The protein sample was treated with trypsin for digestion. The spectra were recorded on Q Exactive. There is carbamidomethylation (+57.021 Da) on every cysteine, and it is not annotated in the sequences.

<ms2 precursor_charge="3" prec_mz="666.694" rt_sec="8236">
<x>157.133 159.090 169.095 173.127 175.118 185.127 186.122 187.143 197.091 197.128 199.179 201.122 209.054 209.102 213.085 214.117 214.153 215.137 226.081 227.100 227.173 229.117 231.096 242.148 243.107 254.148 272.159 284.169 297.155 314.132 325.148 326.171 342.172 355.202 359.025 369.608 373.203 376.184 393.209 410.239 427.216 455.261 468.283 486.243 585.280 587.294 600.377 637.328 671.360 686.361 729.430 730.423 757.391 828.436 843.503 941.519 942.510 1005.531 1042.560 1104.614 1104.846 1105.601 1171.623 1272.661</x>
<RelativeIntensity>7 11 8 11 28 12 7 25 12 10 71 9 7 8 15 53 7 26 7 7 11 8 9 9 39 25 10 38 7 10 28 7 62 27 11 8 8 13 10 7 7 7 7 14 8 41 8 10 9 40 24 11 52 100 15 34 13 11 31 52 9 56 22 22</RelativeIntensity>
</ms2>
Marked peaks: y8 = 828.436; b3 = 342.172; b2 = 214.117; y7 = 757.391; y5 = 587.294; y6 = 686.361; internal-NQ = 243.107; y2 = 284.169; y9 = 941.519; y10 = 1042.560; b3-NH3 = 325.148; y3 = 355.202; internal-TL = 215.137; internal-IGT-H2O = 254.148; internal-TL-CO = 187.143; y12 = 1272.661; y11 = 1171.623; internal-TE-H2O = 213.085; y4 = 486.243; internal-IA = 185.127; b2-NH3 = 197.091; internal-VT-CO = 173.127; internal-IGT = 272.159; internal-TL-H2O = 197.128; internal-VT = 201.122; internal-QI = 242.148; internal-TE = 231.096; internal-AH = 209.102; internal-GTLT = 373.203; internal-IA-CO = 157.133; a2 = 186.122; b4 = 455.261; internal-QI-CO = 214.153
Sequences that fit:
* VNQIGTLTETIAAVTMAHK - 99%
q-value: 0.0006
Precursor neutral mass: 1997.060 Da
Order not fixed by the main ion series: V1-N2, G5-L7, H18-K19